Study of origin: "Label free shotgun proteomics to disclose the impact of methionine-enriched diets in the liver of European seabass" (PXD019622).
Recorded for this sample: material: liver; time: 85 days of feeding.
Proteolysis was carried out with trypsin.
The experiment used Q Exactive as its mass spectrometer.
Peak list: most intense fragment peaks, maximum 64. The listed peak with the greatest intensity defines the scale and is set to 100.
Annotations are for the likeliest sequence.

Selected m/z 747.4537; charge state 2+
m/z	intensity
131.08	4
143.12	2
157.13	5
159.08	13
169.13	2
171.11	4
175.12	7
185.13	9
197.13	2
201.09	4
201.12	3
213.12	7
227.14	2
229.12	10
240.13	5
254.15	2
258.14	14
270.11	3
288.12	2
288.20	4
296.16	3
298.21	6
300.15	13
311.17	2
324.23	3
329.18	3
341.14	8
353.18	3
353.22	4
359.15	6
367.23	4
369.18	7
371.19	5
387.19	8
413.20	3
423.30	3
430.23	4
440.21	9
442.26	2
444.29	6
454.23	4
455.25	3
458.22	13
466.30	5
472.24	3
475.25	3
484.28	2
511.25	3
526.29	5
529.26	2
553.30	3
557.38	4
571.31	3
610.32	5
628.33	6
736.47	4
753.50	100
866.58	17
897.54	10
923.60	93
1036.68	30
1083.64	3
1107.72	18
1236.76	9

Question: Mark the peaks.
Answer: 175.12 is y1 +R; 288.20 is y2 +L; 444.29 is y4 +GV; 557.38 is y5 +L; 753.50 is y7 +PV; 866.58 is y8 +L; 923.60 is y9 +G; 1036.68 is y10 +L; 1107.72 is y11 +A; 1236.76 is y12 +E; 159.08 is b2 +SA; 258.14 is b3 +V; 387.19 is b4 +E; 458.22 is b5 +A; 571.31 is b6 +L; 628.33 is b7 +G; 736.47 is y7-NH3; 240.13 is b3-H2O; 369.18 is b4-H2O; 440.21 is b5-H2O; 553.30 is b6-H2O; 610.32 is b7-H2O; 131.08 is a2; 430.23 is a5; 143.12 is int. AV-CO; 157.13 is int. AL-CO; 169.13 is int. PV-CO; 171.11 is int. AV; 185.13 is int. AL; 197.13 is int. PV; 201.09 is int. EA; 201.12 is int. VE-CO; 229.12 is int. VE; 300.15 is int. AVE; 367.23 is int. GLPV; 371.19 is int. AVEA; 423.30 is int. LPVL; 466.30 is int. PVLGV

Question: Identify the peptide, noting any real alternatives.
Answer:
* SAVEALGLPVLGVLR | 99%